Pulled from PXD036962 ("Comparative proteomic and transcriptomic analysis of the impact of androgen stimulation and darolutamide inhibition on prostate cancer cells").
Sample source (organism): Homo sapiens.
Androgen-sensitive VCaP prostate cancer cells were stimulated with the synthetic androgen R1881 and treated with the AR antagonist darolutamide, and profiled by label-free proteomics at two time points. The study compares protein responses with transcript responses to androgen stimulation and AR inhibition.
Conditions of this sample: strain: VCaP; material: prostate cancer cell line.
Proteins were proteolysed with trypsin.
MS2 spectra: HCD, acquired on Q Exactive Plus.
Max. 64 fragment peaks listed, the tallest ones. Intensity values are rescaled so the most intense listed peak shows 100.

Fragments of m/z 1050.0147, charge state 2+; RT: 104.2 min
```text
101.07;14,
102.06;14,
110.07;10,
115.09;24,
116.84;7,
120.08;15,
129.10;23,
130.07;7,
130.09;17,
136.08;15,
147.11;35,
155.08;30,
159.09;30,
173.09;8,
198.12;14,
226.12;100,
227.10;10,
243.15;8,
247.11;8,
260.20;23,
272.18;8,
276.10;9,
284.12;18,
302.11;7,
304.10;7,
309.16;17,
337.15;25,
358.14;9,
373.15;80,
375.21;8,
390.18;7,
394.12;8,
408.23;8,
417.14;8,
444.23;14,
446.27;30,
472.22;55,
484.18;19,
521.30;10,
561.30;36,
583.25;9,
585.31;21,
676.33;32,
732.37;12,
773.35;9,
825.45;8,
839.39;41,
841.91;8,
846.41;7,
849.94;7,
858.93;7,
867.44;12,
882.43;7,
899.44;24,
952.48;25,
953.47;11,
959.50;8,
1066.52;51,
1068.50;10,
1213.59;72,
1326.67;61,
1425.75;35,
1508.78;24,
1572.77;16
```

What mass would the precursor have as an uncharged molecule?
Evaluating 2 × (m/z − 1.00728) gives 2098.015 Da.

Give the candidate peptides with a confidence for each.
  ATEPQM[Oxidation]VLFNLYDDWLK, 0.99

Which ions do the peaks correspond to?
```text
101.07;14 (imm. Q),
102.06;14 (imm. E),
110.07;10 (?),
115.09;24 (?),
116.84;7 (?),
120.08;15 (imm. F),
129.10;23 (y1-H2O),
130.07;7 (?),
130.09;17 (y1-NH3),
136.08;15 (imm. Y),
147.11;35 (y1),
155.08;30 (b2-H2O),
159.09;30 (imm. W),
173.09;8 (b2),
198.12;14 (int PQ-CO),
226.12;100 (int PQ),
227.10;10 (int EP),
243.15;8 (?),
247.11;8 (int M[Oxidation]V),
260.20;23 (y2),
272.18;8 (?),
276.10;9 (int QM[Oxidation]),
284.12;18 (b3-H2O),
302.11;7 (int DW),
304.10;7 (?),
309.16;17 (?),
337.15;25 (?),
358.14;9 (?),
373.15;80 (int PQM[Oxidation]),
375.21;8 (?),
390.18;7 (?),
394.12;8 (int YDD),
408.23;8 (?),
417.14;8 (int DDW),
444.23;14 (?),
446.27;30 (y3),
472.22;55 (int PQM[Oxidation]V),
484.18;19 (?),
521.30;10 (?),
561.30;36 (y4),
583.25;9 (?),
585.31;21 (int PQM[Oxidation]VL),
676.33;32 (y5),
732.37;12 (?),
773.35;9 (b7),
825.45;8 (?),
839.39;41 (y6),
841.91;8 (y13-H2O++),
846.41;7 (?),
849.94;7 (?),
858.93;7 (?),
867.44;12 (?),
882.43;7 (?),
899.44;24 (y14++),
952.48;25 (y7),
953.47;11 (?),
959.50;8 (?),
1066.52;51 (y8),
1068.50;10 (?),
1213.59;72 (y9),
1326.67;61 (y10),
1425.75;35 (y11),
1508.78;24 (y12-CH4SO),
1572.77;16 (y12)
```

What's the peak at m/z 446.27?
You are looking at y3 at m/z 446.27, which corresponds to the last 3 residues (WLK), charge 1+.